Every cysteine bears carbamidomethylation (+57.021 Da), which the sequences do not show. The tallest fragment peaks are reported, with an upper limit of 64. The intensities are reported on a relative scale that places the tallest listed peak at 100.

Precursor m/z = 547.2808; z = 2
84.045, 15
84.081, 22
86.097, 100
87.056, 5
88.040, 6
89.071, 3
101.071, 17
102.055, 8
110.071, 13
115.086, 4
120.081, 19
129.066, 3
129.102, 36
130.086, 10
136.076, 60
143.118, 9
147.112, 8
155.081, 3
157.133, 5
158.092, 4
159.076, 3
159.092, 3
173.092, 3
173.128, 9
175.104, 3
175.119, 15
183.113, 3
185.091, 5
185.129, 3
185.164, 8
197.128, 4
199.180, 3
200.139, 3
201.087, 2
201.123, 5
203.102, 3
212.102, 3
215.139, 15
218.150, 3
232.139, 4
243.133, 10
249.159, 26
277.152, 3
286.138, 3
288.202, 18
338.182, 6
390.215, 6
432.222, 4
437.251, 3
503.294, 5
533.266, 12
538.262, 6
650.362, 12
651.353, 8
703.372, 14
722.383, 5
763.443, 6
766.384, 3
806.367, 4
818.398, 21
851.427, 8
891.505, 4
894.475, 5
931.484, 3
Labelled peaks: 175.119 [y1]; 338.182 [y2]; 538.262 [y4]; 651.353 [y5]; 722.383 [y6]; 851.427 [y7]; 243.133 [b2]; 158.092 [y1-NH3]; 215.139 [a2]; 84.045 [imm(E-H2O)]; 86.097 [imm(L/I)]; 102.055 [imm(E)]; 136.076 [imm(Y)]
Interpretation: LEEALAEYR
Probability: 99%
Modified residues: none
Monoisotopic mass: 1092.5451 Da
Error: +1.7 ppm
Cleavages seen: 6 of 8
Protein match: Tetratricopeptide repeat protein (PTTT1_LOCUS31677, A0A8J9X8K7)
Organism: Phaeodactylum tricornutum
Observed mass: 1092.547 Da
Stretches of unproven order: L1-E2, A6-E7
Likely interfering peptide: TTQIFINTR/2 at m/z 547.30, with 203.102 [b2]; 503.294 [y4]; 650.362 [y5]; 763.443 [y6]; 891.505 [y7]

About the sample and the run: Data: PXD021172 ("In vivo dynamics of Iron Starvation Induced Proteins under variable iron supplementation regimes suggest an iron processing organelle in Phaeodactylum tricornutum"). The sample was prepared from Phaeodactylum tricornutum. Recorded for this sample: material: cells. The proteins underwent trypsin digestion. Instrument for these spectra: Q Exactive Plus.